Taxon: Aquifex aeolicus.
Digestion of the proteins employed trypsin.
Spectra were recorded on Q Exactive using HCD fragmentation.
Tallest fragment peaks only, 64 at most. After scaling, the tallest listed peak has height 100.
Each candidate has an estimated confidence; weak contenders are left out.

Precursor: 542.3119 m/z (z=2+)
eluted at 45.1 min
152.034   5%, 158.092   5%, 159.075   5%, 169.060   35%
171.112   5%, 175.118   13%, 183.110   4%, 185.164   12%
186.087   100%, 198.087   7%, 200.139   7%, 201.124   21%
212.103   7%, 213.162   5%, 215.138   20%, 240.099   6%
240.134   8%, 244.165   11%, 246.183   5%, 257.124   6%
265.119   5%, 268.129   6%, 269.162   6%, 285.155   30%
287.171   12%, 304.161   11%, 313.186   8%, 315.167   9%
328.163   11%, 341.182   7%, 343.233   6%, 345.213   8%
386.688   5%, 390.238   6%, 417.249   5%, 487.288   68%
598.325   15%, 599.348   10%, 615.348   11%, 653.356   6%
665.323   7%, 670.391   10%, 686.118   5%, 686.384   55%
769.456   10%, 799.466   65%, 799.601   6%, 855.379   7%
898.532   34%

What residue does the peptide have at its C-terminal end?
Residue: lysine (K).

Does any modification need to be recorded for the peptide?
No, none.

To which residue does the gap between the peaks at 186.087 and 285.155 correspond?
The step is 99.068; valine (V) has residue mass 99.068 and matches it.

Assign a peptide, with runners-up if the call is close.
GQVLAQPGSVK
Chance of being right: 0.99
Alternatives: none

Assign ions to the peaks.
246.183 -> y2 +VK, 390.238 -> y4 +GS, 487.288 -> y5 +P, 615.348 -> y6 +Q, 686.384 -> y7 +A, 799.466 -> y8 +L, 898.532 -> y9 +V, 186.087 -> b2 +GQ, 285.155 -> b3 +V, 598.325 -> y6-NH3, 169.060 -> b2-NH3, 268.129 -> b3-NH3, 158.092 -> a2, 185.164 -> int VL-CO, 213.162 -> int VL, 313.186 -> int LAQ, 341.182 -> int PGSV

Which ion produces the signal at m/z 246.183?
Identity of m/z 246.183: y2 - the last 2 residues (VK), charge 1+.

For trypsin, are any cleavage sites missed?
There are none.

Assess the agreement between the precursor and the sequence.
The deviation from the calculated m/z of 542.3115 is +0.8 ppm.